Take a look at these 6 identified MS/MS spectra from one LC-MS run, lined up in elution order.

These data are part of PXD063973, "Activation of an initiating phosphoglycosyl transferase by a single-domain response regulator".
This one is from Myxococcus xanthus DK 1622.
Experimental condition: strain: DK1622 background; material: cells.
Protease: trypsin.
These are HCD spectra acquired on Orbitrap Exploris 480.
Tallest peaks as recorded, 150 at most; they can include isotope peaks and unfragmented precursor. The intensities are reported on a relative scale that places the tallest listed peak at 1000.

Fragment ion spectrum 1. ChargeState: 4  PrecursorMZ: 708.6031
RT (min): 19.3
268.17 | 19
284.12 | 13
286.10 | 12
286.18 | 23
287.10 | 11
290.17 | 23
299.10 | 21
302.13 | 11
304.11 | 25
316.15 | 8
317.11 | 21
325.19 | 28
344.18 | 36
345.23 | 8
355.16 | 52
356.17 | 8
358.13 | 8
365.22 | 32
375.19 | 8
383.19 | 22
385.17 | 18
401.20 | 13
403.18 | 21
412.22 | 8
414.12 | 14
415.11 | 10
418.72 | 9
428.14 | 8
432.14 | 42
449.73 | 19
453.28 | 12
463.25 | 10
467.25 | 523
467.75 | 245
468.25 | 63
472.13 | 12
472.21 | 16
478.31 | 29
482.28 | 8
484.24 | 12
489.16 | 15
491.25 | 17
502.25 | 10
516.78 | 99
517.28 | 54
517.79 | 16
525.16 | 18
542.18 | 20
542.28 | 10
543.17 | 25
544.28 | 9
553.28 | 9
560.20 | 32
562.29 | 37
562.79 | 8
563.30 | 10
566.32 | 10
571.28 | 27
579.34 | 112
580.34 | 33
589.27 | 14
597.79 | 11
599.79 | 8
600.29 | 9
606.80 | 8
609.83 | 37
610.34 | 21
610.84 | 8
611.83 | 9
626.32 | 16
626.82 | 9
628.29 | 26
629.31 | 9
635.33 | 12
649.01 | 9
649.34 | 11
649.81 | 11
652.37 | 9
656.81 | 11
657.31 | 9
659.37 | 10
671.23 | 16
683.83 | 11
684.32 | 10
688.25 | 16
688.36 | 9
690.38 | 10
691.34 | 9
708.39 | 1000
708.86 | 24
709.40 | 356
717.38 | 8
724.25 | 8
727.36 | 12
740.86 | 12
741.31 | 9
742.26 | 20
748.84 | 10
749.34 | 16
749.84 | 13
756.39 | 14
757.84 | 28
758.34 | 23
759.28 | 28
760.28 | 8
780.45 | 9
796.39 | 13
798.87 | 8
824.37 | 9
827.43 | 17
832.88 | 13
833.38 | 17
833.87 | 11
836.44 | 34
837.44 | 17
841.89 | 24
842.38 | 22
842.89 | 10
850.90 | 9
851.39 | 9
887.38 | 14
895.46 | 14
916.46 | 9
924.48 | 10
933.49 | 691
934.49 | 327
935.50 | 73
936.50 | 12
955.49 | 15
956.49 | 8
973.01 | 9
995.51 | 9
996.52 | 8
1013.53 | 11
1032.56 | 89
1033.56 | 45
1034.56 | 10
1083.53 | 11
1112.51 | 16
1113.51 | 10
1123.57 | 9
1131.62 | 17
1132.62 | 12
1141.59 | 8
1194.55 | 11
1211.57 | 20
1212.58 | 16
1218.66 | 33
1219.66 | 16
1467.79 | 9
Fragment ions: 345.23 = y(3) | 482.28 = y(4) | 579.34 = y(5) | 290.17 = y(5)++ | 836.44 = y(7) | 418.72 = y(7)++ | 933.49 = y(8) | 467.25 = y(8)++ | 1032.56 = y(9) | 516.78 = y(9)++ | 1131.62 = y(10) | 566.32 = y(10)++ | 1218.66 = y(11) | 609.83 = y(11)++ | 659.37 = y(12)++ | 924.48 = y(17)++ | 973.01 = y(18)++ | 649.01 = y(18)+++ | 317.11 = b(3) | 432.14 = b(4) | 489.16 = b(5) | 560.20 = b(6) | 688.25 = b(7) | 759.28 = b(8) | 887.38 = b(9) | 1112.51 = b(11) | 1211.57 = b(12) | 649.81 = b(13)++ | 757.84 = b(15)++ | 850.90 = b(17)++ | 690.38 = y(6)-H2O | 916.46 = y(8)-NH3 | 299.10 = b(3)-H2O | 414.12 = b(4)-H2O | 415.11 = b(4)-NH3 | 472.13 = b(5)-NH3 | 542.18 = b(6)-H2O | 543.17 = b(6)-NH3 | 671.23 = b(7)-NH3 | 742.26 = b(8)-NH3 | 1194.55 = b(12)-NH3 | 748.84 = b(15)-H2O++ | 749.34 = b(15)-NH3++ | 798.87 = b(16)-NH3++ | 841.89 = b(17)-H2O++ | 268.17 = int VSV-H2O | 284.12 = int DVS-H2O | 286.10 = int STD-H2O | 286.18 = int VSV | 287.10 = int NDG | 302.13 = int DVS | 304.11 = int STD | 316.15 = int TDV | 325.19 = int PQV | 355.16 = int PQE | 358.13 = int NDGA | 401.20 = int DVSV | 403.18 = int VSTD | 412.22 = int PQVS | 453.28 = int KPQV | 589.27 = int PQEPH | 628.29 = int PQVSTD | 356.17 = int PQE 13C | 467.75 = y(8)++ 13C | 468.25 = y(8)++ 13C2 | 517.28 = y(9)++ 13C | 517.79 = y(9)++ 13C2 | 580.34 = y(5) 13C | 610.34 = y(11)++ 13C | 610.84 = y(11)++ 13C2 | 749.84 = b(15)-NH3++ 13C | 758.34 = b(15)++ 13C | 837.44 = y(7) 13C | 842.38 = b(17)-H2O++ 13C | 851.39 = b(17)++ 13C | 934.49 = y(8) 13C | 935.50 = y(8) 13C2 | 936.50 = y(8) 13C3 | 1033.56 = y(9) 13C | 1034.56 = y(9) 13C2 | 1113.51 = b(11) 13C | 1132.62 = y(10) 13C | 1212.58 = b(12) 13C | 1219.66 = y(11) 13C
Leading candidate: DSNDGAQAKPQVSTDVSVVPQEPHVAR - 99%
Modified residues: none
Precursor neutral mass: 2830.383 Da

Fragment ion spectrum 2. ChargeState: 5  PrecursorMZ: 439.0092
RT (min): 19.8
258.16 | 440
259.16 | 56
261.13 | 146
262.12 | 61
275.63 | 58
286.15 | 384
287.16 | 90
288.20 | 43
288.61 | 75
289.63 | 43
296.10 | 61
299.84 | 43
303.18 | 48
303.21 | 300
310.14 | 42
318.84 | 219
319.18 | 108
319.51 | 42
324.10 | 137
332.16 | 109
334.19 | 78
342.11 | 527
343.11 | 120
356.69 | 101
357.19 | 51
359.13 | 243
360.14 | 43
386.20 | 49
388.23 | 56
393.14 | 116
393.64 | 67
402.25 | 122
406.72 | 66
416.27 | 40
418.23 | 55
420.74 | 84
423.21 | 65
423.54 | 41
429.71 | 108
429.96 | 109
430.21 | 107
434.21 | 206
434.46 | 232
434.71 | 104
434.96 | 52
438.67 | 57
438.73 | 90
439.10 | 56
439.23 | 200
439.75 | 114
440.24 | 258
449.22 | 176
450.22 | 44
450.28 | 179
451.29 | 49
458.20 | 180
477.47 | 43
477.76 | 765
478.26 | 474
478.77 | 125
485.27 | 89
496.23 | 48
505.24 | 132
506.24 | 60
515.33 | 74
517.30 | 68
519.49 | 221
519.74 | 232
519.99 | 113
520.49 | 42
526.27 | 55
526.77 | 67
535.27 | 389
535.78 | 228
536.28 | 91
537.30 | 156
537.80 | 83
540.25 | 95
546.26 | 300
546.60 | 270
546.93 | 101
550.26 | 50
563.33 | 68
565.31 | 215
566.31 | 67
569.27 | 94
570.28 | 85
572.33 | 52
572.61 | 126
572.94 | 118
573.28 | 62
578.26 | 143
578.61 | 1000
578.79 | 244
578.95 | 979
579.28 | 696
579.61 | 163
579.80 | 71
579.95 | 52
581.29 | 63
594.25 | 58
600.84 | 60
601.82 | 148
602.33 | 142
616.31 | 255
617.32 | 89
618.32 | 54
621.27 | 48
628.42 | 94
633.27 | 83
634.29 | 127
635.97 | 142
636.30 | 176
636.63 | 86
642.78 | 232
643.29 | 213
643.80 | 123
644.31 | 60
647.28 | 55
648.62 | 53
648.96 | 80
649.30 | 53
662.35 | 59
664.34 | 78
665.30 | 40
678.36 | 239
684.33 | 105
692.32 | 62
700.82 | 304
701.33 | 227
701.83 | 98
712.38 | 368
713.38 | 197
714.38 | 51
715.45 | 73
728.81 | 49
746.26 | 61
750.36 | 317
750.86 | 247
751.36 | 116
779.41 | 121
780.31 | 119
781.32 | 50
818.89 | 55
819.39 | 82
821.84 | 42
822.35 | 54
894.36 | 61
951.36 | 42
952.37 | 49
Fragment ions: 303.21 = y(2) | 450.28 = y(3) | 565.31 = y(4) | 712.38 = y(5) | 356.69 = y(5)++ | 420.74 = y(6)++ | 299.84 = y(7)+++ | 477.76 = y(8)++ | 318.84 = y(8)+++ | 535.27 = y(9)++ | 578.79 = y(10)++ | 386.20 = y(10)+++ | 700.82 = y(12)++ | 750.36 = y(13)++ | 818.89 = y(14)++ | 546.26 = y(14)+++ | 578.61 = y(15)+++ | 635.97 = y(17)+++ | 286.15 = b(2) | 458.20 = b(4) | 692.32 = b(6) | 526.27 = y(9)-H2O++ | 526.77 = y(9)-NH3++ | 570.28 = y(10)-NH3++ | 258.16 = a(2) | 430.21 = a(4) | 334.19 = int PHV | 359.13 = int WGD | 449.22 = int DPHV | 578.26 = int PHVDE | 259.16 = a(2) 13C | 287.16 = b(2) 13C | 319.18 = y(8)+++ 13C | 319.51 = y(8)+++ 13C2 | 357.19 = y(5)++ 13C | 360.14 = int WGD 13C | 451.29 = y(3) 13C | 478.26 = y(8)++ 13C | 478.77 = y(8)++ 13C2 | 535.78 = y(9)++ 13C | 536.28 = y(9)++ 13C2 | 546.60 = y(14)+++ 13C | 546.93 = y(14)+++ 13C2 | 566.31 = y(4) 13C | 578.95 = y(15)+++ 13C | 579.28 = y(15)+++ 13C2 | 579.61 = y(15)+++ 13C3 | 636.30 = y(17)+++ 13C | 701.33 = y(12)++ 13C | 701.83 = y(12)++ 13C2 | 713.38 = y(5) 13C | 714.38 = y(5) 13C2 | 750.86 = y(13)++ 13C | 751.36 = y(13)++ 13C2
Leading candidate: VWGDPHVDESDGGKFDFKR - 99%
Modified residues: none
Precursor neutral mass: 2190.010 Da

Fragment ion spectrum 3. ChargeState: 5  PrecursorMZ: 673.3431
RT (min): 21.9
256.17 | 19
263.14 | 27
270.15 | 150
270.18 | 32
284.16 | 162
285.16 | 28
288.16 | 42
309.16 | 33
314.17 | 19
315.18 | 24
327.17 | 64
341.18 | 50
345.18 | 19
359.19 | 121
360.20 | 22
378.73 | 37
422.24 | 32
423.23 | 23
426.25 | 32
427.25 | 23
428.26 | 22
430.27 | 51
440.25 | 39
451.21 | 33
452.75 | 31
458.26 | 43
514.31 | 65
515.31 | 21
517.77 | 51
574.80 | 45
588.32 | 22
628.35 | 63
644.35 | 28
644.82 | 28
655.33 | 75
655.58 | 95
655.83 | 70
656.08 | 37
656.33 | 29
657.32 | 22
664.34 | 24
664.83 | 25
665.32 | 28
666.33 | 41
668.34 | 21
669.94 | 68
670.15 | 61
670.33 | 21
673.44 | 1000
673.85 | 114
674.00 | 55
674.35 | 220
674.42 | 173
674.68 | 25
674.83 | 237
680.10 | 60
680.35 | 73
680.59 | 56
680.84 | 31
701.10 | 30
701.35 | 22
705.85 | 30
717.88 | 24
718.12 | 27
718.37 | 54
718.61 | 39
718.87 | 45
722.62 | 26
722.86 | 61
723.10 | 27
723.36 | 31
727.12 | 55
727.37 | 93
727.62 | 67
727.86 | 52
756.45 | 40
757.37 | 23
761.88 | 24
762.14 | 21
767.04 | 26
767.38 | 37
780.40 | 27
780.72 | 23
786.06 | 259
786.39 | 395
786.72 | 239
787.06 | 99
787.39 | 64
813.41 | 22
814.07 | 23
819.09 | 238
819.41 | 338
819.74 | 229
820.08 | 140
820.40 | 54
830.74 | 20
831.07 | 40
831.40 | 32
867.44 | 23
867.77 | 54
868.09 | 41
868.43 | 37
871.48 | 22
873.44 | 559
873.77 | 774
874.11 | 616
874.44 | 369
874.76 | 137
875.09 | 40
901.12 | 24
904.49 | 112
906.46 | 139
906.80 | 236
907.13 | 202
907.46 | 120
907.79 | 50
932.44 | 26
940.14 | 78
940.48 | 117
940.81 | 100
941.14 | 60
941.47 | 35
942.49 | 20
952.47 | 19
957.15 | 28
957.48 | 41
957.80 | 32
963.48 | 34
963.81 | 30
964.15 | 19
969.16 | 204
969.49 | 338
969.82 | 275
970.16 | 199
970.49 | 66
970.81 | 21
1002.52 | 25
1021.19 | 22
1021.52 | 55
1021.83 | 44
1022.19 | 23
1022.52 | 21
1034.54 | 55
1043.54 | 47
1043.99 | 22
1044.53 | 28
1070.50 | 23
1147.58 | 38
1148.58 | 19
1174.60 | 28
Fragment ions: 514.31 = y(4) | 628.35 = y(5) | 756.45 = y(6) | 378.73 = y(6)++ | 871.48 = y(7) | 942.49 = y(8) | 1043.54 = y(9) | 1174.60 = y(10) | 644.35 = y(11)++ | 717.88 = y(12)++ | 767.04 = y(21)+++ | 786.06 = y(22)+++ | 819.09 = y(23)+++ | 873.44 = y(24)+++ | 906.46 = y(25)+++ | 940.14 = y(26)+++ | 969.16 = y(27)+++ | 1021.19 = y(29)+++ | 359.19 = b(4) | 458.26 = b(5) | 284.16 = b(3)-H2O | 341.18 = b(4)-H2O | 440.25 = b(5)-H2O | 430.27 = a(5) | 669.94 = prec-NH3^5 | 263.14 = int VY | 270.15 = int VST-H2O | 270.18 = int LGV | 288.16 = int VST | 345.18 = int GVST | 285.16 = b(3)-H2O 13C | 360.20 = b(4) 13C | 515.31 = y(4) 13C | 670.15 = prec-NH3^5 13C | 767.38 = y(21)+++ 13C | 786.39 = y(22)+++ 13C | 786.72 = y(22)+++ 13C2 | 787.06 = y(22)+++ 13C3 | 819.41 = y(23)+++ 13C | 819.74 = y(23)+++ 13C2 | 820.08 = y(23)+++ 13C3 | 873.77 = y(24)+++ 13C | 874.11 = y(24)+++ 13C2 | 874.44 = y(24)+++ 13C3 | 906.80 = y(25)+++ 13C | 907.13 = y(25)+++ 13C2 | 907.46 = y(25)+++ 13C3 | 940.48 = y(26)+++ 13C | 940.81 = y(26)+++ 13C2 | 941.14 = y(26)+++ 13C3 | 969.49 = y(27)+++ 13C | 969.82 = y(27)+++ 13C2 | 970.16 = y(27)+++ 13C3 | 1021.52 = y(29)+++ 13C
Leading candidate: STLGVSTVYVGGRPSGSADHFLMTADKNPNRK - 99%
Modified residues: none
Precursor neutral mass: 3361.679 Da

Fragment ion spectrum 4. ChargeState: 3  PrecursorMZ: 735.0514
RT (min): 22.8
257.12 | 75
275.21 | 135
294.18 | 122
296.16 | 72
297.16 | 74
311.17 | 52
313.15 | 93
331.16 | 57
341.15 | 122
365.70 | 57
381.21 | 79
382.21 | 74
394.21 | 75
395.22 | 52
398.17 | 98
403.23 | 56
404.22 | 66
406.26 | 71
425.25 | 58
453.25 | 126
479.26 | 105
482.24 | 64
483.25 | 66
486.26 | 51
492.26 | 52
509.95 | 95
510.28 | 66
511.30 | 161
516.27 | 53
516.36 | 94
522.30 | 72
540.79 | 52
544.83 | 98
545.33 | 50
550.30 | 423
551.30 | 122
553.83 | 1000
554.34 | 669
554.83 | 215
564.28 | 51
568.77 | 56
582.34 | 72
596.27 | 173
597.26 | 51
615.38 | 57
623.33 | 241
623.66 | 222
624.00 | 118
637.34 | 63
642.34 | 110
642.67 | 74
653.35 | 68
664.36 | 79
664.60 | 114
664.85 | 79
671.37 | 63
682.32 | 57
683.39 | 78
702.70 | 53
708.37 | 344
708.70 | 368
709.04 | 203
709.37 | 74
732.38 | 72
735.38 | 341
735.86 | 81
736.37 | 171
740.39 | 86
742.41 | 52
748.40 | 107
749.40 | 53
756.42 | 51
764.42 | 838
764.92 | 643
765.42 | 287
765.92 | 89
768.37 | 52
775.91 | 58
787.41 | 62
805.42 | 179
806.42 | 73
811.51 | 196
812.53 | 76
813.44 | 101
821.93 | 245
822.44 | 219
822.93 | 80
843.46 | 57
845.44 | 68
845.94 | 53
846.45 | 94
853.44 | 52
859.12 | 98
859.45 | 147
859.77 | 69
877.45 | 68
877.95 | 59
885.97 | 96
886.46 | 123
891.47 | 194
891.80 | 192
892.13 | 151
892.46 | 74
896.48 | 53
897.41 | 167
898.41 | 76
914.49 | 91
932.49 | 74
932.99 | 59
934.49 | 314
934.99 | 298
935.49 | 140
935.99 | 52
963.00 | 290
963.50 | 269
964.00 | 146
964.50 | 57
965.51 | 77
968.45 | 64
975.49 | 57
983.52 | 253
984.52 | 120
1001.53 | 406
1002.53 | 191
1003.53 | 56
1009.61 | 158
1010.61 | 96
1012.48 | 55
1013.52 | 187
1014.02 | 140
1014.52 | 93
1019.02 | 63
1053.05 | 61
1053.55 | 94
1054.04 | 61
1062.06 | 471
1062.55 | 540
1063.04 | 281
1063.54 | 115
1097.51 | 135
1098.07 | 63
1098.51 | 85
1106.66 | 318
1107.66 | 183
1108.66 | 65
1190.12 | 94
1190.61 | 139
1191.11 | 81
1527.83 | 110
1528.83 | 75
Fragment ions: 403.23 = y(5) | 615.38 = y(7) | 406.26 = y(9)++ | 1009.61 = y(11) | 1106.66 = y(12) | 553.83 = y(12)++ | 682.32 = b(7) | 897.41 = b(10) | 968.45 = b(11) | 544.83 = y(12)-H2O++ | 845.44 = y(19)-NH3++ | 545.33 = y(12)-H2O++ 13C | 554.34 = y(12)++ 13C | 554.83 = y(12)++ 13C2 | 845.94 = y(19)-NH3++ 13C | 846.45 = y(19)-NH3++ 13C2 | 898.41 = b(10) 13C | 1010.61 = y(11) 13C | 1107.66 = y(12) 13C | 1108.66 = y(12) 13C2
Leading candidate: AEPQAGQAGSAEPPTPVLVGAGAK - 90%
Modified residues: none
Precursor neutral mass: 2202.132 Da

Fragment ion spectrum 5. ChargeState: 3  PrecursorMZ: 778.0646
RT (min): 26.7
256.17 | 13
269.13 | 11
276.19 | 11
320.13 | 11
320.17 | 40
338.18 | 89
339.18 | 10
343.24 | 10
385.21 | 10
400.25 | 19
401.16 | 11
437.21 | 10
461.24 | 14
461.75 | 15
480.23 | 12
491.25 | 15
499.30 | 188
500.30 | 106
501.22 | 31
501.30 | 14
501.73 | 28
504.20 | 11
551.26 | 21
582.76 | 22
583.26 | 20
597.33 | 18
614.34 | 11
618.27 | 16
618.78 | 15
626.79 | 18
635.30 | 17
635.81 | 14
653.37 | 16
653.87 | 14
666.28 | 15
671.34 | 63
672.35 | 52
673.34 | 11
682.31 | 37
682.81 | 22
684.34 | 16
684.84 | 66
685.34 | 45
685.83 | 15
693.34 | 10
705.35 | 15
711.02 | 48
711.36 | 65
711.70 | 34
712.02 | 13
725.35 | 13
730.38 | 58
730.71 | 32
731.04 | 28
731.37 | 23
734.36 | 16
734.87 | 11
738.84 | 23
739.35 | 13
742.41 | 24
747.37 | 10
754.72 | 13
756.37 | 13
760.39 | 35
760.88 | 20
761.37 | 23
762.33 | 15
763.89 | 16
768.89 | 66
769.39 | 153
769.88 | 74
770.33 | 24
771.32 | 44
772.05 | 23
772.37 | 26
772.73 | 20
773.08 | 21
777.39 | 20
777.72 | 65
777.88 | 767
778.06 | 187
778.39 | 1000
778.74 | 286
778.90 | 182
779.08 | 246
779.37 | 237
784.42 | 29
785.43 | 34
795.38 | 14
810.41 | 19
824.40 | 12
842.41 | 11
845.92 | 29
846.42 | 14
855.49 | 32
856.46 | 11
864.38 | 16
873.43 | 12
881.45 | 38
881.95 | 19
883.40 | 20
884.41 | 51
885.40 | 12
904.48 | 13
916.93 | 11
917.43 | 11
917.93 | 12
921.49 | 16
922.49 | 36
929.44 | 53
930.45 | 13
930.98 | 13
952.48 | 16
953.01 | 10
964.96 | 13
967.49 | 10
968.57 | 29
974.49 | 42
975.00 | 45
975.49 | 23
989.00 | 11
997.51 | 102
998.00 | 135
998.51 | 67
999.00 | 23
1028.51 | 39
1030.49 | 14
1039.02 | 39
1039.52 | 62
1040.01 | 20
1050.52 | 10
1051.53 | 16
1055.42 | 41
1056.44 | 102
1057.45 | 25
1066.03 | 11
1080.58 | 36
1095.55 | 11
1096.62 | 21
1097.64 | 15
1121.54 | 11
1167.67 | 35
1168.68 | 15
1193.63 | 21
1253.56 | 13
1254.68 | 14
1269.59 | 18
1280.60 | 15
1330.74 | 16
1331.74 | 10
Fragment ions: 343.24 = y(3) | 400.25 = y(4) | 614.34 = y(6) | 742.41 = y(7) | 855.49 = y(8) | 968.57 = y(9) | 1096.62 = y(10) | 1167.67 = y(11) | 1330.74 = y(12) | 997.51 = y(18)++ | 1066.03 = y(19)++ | 711.02 = y(19)+++ | 338.18 = b(3) | 864.38 = b(8) | 501.22 = b(9)++ | 582.76 = b(10)++ | 618.27 = b(11)++ | 682.31 = b(12)++ | 738.84 = b(13)++ | 795.38 = b(14)++ | 916.93 = b(16)++ | 597.33 = y(6)-NH3 | 320.17 = b(3)-H2O | 772.05 = prec-NH3+++ | 777.72 = prec+++ | 339.18 = b(3) 13C | 501.73 = b(9)++ 13C | 583.26 = b(10)++ 13C | 618.78 = b(11)++ 13C | 682.81 = b(12)++ 13C | 711.36 = y(19)+++ 13C | 711.70 = y(19)+++ 13C2 | 712.02 = y(19)+++ 13C3 | 739.35 = b(13)++ 13C | 778.06 = prec+++ 13C | 917.43 = b(16)++ 13C | 917.93 = b(16)++ 13C2 | 998.00 = y(18)++ 13C | 998.51 = y(18)++ 13C2 | 1168.68 = y(11) 13C | 1331.74 = y(12) 13C
Leading candidate: SIHPDNAEHYAQLLQDVGPVK via the M+1 peak - 90%
Modified residues: none
Precursor neutral mass: 2331.172 Da (M+1 peak)

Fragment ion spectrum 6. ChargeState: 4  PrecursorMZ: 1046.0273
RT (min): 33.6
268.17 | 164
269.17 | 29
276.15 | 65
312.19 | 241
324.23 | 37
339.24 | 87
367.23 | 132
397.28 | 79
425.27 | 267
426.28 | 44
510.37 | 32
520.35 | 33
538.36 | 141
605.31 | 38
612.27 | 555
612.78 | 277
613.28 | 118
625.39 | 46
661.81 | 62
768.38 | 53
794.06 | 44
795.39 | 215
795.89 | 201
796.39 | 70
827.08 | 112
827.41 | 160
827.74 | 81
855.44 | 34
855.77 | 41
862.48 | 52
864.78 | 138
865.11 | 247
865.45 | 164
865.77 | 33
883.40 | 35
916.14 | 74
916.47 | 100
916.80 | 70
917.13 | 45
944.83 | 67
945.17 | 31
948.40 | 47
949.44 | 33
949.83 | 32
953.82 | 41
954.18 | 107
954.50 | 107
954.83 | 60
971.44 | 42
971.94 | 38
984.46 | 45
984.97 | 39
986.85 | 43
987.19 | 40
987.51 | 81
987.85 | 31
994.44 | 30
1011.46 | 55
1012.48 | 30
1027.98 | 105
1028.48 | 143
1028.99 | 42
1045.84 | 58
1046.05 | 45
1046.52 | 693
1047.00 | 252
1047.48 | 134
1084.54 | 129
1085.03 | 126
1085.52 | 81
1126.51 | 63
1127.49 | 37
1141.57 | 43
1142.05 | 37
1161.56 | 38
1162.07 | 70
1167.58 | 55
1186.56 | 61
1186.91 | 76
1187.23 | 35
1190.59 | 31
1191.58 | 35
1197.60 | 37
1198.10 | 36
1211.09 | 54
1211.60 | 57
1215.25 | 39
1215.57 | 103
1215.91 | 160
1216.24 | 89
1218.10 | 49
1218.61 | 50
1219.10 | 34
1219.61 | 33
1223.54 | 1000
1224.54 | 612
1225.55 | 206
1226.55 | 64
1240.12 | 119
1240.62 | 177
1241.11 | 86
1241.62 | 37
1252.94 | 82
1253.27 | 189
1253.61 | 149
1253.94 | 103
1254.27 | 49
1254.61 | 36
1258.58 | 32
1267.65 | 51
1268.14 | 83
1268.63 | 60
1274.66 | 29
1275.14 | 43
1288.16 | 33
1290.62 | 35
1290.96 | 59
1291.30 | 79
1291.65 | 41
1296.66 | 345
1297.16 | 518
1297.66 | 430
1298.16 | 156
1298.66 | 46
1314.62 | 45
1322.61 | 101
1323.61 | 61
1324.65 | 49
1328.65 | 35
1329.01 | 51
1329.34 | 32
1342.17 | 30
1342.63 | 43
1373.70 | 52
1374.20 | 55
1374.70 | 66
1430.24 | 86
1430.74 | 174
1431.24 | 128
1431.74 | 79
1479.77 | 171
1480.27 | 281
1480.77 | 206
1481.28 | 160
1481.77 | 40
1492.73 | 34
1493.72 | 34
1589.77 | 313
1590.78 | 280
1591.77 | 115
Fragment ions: 276.15 = y(2) | 605.31 = y(5) | 768.38 = y(6) | 883.40 = y(7) | 1011.46 = y(8) | 1223.54 = y(10) | 612.27 = y(10)++ | 1322.61 = y(11) | 661.81 = y(11)++ | 1492.73 = y(13) | 1589.77 = y(14) | 795.39 = y(14)++ | 1215.25 = y(32)+++ | 1252.94 = y(33)+++ | 1290.62 = y(34)+++ | 312.19 = b(3) | 425.27 = b(4) | 538.36 = b(5) | 625.39 = b(6) | 1190.59 = b(21)++ | 794.06 = b(21)+++ | 1240.12 = b(22)++ | 827.08 = b(22)+++ | 1296.66 = b(23)++ | 864.78 = b(23)+++ | 1373.70 = b(25)++ | 916.14 = b(25)+++ | 1430.24 = b(26)++ | 953.82 = b(26)+++ | 1479.77 = b(27)++ | 986.85 = b(27)+++ | 994.44 = y(8)-NH3 | 1141.57 = y(20)-H2O++ | 520.35 = b(5)-H2O | 1288.16 = b(23)-NH3++ | 397.28 = a(4) | 510.37 = a(5) | 268.17 = int IPG | 324.23 = int PLI | 367.23 = int VIPG | 269.17 = int IPG 13C | 426.28 = b(4) 13C | 612.78 = y(10)++ 13C | 613.28 = y(10)++ 13C2 | 795.89 = y(14)++ 13C | 796.39 = y(14)++ 13C2 | 827.41 = b(22)+++ 13C | 865.11 = b(23)+++ 13C | 865.45 = b(23)+++ 13C2 | 987.19 = b(27)+++ 13C | 987.51 = b(27)+++ 13C2 | 987.85 = b(27)+++ 13C3 | 1224.54 = y(10) 13C | 1225.55 = y(10) 13C2 | 1226.55 = y(10) 13C3 | 1240.62 = b(22)++ 13C | 1253.27 = y(33)+++ 13C | 1253.61 = y(33)+++ 13C2 | 1253.94 = y(33)+++ 13C3 | 1290.96 = y(34)+++ 13C | 1291.30 = y(34)+++ 13C2 | 1297.16 = b(23)++ 13C | 1297.66 = b(23)++ 13C2 | 1298.16 = b(23)++ 13C3 | 1323.61 = y(11) 13C | 1374.20 = b(25)++ 13C | 1374.70 = b(25)++ 13C2 | 1430.74 = b(26)++ 13C | 1431.24 = b(26)++ 13C2 | 1431.74 = b(26)++ 13C3 | 1480.27 = b(27)++ 13C | 1480.77 = b(27)++ 13C2 | 1481.28 = b(27)++ 13C3 | 1590.78 = y(14) 13C | 1591.77 = y(14) 13C2
Leading candidate: TPLIISGPTEDSTDKYYRVDQVIPGLVPDQDYTLDEK - 99%
Modified residues: none
Precursor neutral mass: 4180.080 Da